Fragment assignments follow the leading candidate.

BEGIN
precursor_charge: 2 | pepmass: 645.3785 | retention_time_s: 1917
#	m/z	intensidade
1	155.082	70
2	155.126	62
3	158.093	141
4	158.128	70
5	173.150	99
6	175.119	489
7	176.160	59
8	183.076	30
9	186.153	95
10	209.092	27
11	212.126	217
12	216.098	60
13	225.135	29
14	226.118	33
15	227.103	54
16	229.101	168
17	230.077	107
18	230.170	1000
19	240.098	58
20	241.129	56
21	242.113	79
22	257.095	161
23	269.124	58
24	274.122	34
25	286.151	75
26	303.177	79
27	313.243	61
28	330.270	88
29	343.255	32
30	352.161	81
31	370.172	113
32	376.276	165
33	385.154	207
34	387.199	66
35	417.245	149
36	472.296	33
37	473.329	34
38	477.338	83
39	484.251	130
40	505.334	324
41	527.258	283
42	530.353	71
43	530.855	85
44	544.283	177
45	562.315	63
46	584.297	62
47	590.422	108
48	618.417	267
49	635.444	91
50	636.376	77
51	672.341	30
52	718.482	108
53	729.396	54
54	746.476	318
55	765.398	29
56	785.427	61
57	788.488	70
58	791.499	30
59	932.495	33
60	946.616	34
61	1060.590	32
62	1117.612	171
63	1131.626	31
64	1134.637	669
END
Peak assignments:
175.119: y1
303.177: y2
544.283: y5
672.341: y6
785.427: y7
932.495: y8
505.334: b2
618.417: b3
746.476: b4
158.093: y1-NH3
286.151: y2-NH3
527.258: y5-NH3
330.270: a1
477.338: a2
590.422: a3
718.482: a4
636.376: precursor-H2O++
242.113: internal PGS
370.172: internal QPGS
230.170: whole tag
Best hit: K[TMT6plex]FLQPGSQR
ID confidence: 0.60
Other contenders: [TMT6plex]-KFLQPGSQR 0.25
The doubt is over which residue is modified.

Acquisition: Source organism: Mus musculus. Conditions of this sample: material: liver. Peptides were produced with trypsin as the protease. MS/MS acquired on Q Exactive HF.